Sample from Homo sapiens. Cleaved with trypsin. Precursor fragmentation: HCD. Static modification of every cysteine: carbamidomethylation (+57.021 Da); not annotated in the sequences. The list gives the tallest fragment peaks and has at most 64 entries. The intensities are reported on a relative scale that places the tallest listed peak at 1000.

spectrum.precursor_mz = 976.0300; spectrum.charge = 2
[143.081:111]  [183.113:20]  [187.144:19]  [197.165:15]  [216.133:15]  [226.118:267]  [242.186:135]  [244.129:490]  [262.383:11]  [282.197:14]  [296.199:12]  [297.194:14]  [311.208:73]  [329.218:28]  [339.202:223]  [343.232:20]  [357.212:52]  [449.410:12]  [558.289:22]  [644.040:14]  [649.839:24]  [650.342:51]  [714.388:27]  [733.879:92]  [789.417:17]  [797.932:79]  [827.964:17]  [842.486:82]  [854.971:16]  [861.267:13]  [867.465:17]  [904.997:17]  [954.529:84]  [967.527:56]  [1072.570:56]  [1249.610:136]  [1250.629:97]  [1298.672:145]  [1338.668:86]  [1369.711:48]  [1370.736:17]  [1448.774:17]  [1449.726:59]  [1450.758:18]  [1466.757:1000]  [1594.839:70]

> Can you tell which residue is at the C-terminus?
Lysine, K.

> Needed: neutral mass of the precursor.
Neutral mass = 2 × (m/z − 1.00728) = 1950.045 Da.

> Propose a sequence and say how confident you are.
[Carbamyl]-VTIKPAPETEKRPQDAK (99%)

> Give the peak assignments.
y5 558.289; y6 714.388; y7 842.486; y9 1072.570; y11 1298.672; y11²⁺ 649.839; y12 1369.711; y13 1466.757; y13²⁺ 733.879; y14 1594.839; y14²⁺ 797.932; y16²⁺ 904.997; b1 143.081; b2 244.129; b3 357.212; b15²⁺ 867.465; y13-NH3 1449.726; y14-NH3²⁺ 789.417; b2-H2O 226.118; b3-H2O 339.202; a2 216.133; a3 329.218; prec-NH3²⁺ 967.527; internal IK 242.186; internal KPA 297.194; internal TIK 343.232

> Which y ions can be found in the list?
y5, y6, y7, y9, y11, y12, y13, y14 and y16.